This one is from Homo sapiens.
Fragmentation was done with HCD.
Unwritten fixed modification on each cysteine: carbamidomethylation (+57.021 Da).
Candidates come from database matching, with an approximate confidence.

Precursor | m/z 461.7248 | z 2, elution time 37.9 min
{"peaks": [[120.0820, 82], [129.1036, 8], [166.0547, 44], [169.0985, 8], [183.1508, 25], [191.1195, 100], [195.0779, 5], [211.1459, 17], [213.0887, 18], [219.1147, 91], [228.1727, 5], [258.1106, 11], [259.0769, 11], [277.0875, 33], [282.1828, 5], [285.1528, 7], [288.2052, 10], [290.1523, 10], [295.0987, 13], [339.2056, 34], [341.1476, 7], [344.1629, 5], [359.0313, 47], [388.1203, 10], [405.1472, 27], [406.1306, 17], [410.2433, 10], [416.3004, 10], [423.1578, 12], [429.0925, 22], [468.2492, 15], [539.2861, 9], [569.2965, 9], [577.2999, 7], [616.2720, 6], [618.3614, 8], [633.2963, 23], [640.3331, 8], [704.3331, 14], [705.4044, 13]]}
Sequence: AFAPIQEM[+15.9949] - 0.99
Share of listed intensity explained: 75%
Fragment annotation: Imm-F = 120.0820 | y1 = 166.0547 | int AP = 169.0985 | int PI-CO = 183.1508 | a2 = 191.1195 | int PI = 211.1459 | b2 = 219.1147 | int QE = 258.1106 | y2-H2O = 277.0875 | int API = 282.1828 | b3 = 290.1523 | y2 = 295.0987 | int PIQ = 339.2056 | y3-H2O = 405.1472 | y3-NH3 = 406.1306 | int APIQ = 410.2433 | y3 = 423.1578 | int PIQE = 468.2492 | y5-CH4SO = 569.2965 | y5-NH3 = 616.2720 | y5 = 633.2963 | y6-CH4SO = 640.3331 | y6 = 704.3331